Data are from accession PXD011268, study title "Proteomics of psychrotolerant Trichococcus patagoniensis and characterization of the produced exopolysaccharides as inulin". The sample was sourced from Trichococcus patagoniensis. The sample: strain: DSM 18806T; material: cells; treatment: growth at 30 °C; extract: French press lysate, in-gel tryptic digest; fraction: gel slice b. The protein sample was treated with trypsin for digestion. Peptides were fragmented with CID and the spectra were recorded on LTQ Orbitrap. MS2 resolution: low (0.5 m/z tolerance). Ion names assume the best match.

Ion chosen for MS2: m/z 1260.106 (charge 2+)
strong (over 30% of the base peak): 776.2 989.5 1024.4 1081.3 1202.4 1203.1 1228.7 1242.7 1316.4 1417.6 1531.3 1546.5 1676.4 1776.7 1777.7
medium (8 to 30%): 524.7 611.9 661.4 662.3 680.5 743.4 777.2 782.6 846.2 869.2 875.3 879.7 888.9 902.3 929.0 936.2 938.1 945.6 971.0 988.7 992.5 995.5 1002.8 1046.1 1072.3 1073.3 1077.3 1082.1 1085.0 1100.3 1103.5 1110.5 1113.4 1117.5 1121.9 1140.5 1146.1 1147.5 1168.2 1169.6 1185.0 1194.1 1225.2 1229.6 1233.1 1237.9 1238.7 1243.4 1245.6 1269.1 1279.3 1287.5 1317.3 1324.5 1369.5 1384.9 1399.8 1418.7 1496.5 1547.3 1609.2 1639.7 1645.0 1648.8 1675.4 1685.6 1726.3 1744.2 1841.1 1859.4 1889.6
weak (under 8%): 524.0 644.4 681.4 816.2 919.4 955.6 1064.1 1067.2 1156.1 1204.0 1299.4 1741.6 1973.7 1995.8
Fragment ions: y4 = 524.0; y6 +DH = 776.2; y7 +V = 875.3; y9 +EI = 1117.5; y10 +Q = 1245.6; y11 +A = 1316.4; y12 +T = 1417.6; y13 +E = 1546.5; y14 +E = 1675.4; y15 +T = 1776.7; y15^2 = 888.9; y16 +L = 1889.6; y18^2 +GT = 1024.4; y19^2 +N = 1081.3; y20^2 +E = 1146.1; y21^2 +L = 1202.4; b11 = 1203.1; b14 +AQE = 1531.3; b18 = 1995.8; y9-17 = 1100.3; y11-17 = 1299.4; y17-17 = 1973.7; b6-18 = 611.9; a8 = 816.2; y6+i = 777.2; b11+i = 1204.0; y11+i = 1317.3; y12+i = 1418.7; y13+i = 1547.3; y14+i = 1676.4; y15+i = 1777.7
Proposed sequence: DLENGTLTEETAQEIVDHFVMK - 0.99
Monoisotopic mass: 2518.1897 Da
Bonds covered: 16 of 21
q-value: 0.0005
Taxon: Trichococcus patagoniensis
Precursor neutral mass: 2518.197 Da